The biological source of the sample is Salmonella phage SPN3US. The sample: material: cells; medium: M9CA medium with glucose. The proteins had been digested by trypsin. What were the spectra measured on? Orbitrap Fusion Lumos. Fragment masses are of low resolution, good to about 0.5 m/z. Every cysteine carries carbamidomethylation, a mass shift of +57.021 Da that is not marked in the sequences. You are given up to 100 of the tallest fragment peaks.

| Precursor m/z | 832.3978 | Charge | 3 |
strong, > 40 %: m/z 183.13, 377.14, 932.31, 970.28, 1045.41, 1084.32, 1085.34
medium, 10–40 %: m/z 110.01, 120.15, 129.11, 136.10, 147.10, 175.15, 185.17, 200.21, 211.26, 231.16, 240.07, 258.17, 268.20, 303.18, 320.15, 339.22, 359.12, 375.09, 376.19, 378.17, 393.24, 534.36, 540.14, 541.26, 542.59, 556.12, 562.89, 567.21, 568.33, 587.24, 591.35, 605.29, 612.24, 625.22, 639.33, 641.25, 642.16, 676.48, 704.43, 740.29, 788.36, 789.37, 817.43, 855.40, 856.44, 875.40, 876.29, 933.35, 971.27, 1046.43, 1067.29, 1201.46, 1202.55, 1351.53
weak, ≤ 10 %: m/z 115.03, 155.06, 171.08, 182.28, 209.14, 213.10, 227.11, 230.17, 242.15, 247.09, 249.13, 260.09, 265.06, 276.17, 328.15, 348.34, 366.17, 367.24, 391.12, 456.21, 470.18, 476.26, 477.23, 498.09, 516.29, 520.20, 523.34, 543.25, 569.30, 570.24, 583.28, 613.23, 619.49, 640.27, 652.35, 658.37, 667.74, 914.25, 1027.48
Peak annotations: 147.10 [y1+]; 242.15 [b3++]; 276.17 [y2+]; 320.15 [b2+]; 359.12 [y3-H2O+]; 377.14 [y3+]; 378.17 [y3+ isotope]; 523.34 [y9++]; 540.14 [y4+]; 541.26 [y4+ isotope]; 542.59 [b8++]; 591.35 [b9++]; 612.24 [b4+]; 613.23 [b4+ isotope]; 641.25 [y5+]; 642.16 [y5+ isotope]; 676.48 [b11++]; 740.29 [b5+]; 788.36 [y6+]; 875.40 [y7+]; 876.29 [y7+ isotope]; 932.31 [y8+]; 933.35 [y8+ isotope]; 970.28 [b7+]; 971.27 [b7+ isotope]; 1045.41 [y9+]; 1046.43 [y9+ isotope]; 1067.29 [b8-NH3+]; 1084.32 [b8+]; 1085.34 [b8+ isotope]; 1201.46 [y11+]; 1202.55 [y11+ isotope]; 1351.53 [b11+]
Peptide call: YRYEQDDNPLGVIGSFTYTEK
Confidence in the match: very strong, 99%
Formula: C112H163N27O38
Precursor mass error: +2.5 ppm
Intensity explained: 52%
Observed mass: 2494.172 Da